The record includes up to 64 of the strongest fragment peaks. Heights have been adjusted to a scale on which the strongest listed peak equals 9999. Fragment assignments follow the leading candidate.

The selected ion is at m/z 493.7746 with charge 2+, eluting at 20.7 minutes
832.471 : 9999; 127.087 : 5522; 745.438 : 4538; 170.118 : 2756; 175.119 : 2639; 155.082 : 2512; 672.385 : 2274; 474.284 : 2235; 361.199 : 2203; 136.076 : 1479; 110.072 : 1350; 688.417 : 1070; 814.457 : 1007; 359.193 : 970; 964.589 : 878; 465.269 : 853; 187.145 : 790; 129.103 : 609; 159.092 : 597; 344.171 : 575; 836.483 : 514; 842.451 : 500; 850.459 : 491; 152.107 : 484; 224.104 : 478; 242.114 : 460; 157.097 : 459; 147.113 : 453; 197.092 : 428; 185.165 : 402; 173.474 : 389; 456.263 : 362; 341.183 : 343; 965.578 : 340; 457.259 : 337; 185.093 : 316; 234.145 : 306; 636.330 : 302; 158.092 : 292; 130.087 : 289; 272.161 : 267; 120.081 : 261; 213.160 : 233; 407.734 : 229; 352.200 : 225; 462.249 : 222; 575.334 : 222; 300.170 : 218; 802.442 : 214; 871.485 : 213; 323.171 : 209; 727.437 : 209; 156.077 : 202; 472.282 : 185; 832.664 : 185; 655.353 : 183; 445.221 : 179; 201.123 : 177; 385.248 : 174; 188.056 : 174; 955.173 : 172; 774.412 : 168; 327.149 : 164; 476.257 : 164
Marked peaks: 832.471 -> y6 | 127.087 -> a2 | 745.438 -> y5 | 175.119 -> y1 | 155.082 -> b2 | 474.284 -> y3 | 361.199 -> y2 | 688.417 -> y4 | 814.457 -> y6-H2O | 359.193 -> internal SGK[hydroxyisobutyryl] | 465.269 -> y7^2 | 159.092 -> W immonium | 344.171 -> y2-NH3 | 224.104 -> b3-H2O | 242.114 -> b3 | 157.097 -> internal PS-CO | 456.263 -> y7-H2O^2 | 341.183 -> internal SGK[hydroxyisobutyryl]-H2O | 457.259 -> y3-NH3 | 185.093 -> internal PS | 158.092 -> y1-NH3 | 272.161 -> internal GK[hydroxyisobutyryl] | 407.734 -> y6-H2O^2 | 300.170 -> internal LW | 472.282 -> internal SGK[hydroxyisobutyryl]L | 385.248 -> internal GK[hydroxyisobutyryl]L
Rank 1: GPSGK[hydroxyisobutyryl]LWR (confidence 0.90)
PTMs: hydroxyisobutyrylation on K5
Monoisotopic mass: 985.5345 Da
Precursor error: +0.1 ppm
Share of listed intensity explained: 67%
Order taken from the database: none

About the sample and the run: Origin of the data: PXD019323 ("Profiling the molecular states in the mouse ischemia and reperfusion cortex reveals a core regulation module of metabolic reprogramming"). The sample analysed here came from Mus musculus. Cleaved with trypsin. Mass spectrometer: Q Exactive Plus. Fragmentation method: HCD.